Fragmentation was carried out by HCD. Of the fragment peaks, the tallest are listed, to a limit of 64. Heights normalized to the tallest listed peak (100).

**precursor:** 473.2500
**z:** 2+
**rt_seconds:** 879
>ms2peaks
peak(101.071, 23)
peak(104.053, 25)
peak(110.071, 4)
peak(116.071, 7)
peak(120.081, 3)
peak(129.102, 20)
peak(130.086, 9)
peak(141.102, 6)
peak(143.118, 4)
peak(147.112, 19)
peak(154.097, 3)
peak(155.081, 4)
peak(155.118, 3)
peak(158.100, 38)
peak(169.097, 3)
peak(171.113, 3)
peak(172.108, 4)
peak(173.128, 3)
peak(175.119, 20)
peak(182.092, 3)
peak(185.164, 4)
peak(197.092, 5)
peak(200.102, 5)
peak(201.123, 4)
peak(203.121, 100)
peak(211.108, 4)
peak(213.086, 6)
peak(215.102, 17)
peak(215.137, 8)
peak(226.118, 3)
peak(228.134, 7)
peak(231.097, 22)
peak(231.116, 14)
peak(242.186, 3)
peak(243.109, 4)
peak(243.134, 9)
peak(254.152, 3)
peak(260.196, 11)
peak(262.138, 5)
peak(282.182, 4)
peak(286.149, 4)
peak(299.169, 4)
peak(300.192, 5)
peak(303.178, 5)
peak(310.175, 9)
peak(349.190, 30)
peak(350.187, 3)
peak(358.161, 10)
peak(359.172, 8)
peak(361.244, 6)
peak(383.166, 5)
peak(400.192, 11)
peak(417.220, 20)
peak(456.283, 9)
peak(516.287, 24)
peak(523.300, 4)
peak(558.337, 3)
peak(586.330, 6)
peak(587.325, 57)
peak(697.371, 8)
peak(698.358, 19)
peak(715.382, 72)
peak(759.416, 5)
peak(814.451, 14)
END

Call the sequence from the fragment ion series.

The precursor m/z of 473.2500 at charge 2+ translates to a neutral mass of 944.485 Da.

For the y series, read from the C-terminus and start from water plus a proton (19.018):
y1 175.119: +156.101 = R
y2 303.178: +128.059 = Q
y3 417.220: +114.042 = N
y4 516.287: +99.067 = V
y5 587.325: +71.038 = A
y6 715.382: +128.057 = Q
y7 814.451: +99.069 = V
Last y ion to MH+: 131.04 = M

b series | from N-terminus | start H+ (1.007):
b2 231.116: +230.109 = tentatively E + T, or M + V, order unknown
b3 359.172: +128.056 = Q

The spectrum matches MVQAVNQR, whose calculated mass is 944.486 Da.

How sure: 99%
Explained peaks: 101.071 immonium Q, 104.053 immonium M, 143.118 int. AV-CO, 171.113 int. AV, 172.108 int. QA-CO, 175.119 y1, 200.102 int. QA, 203.121 a2, 228.134 int. VQ, 231.116 b2, 243.109 int. NQ, 286.149 y2-NH3, 299.169 int. VQA, 303.178 y2, 359.172 b3, 400.192 y3-NH3, 417.220 y3, 516.287 y4, 587.325 y5, 698.358 y6-NH3, 715.382 y6, 814.451 y7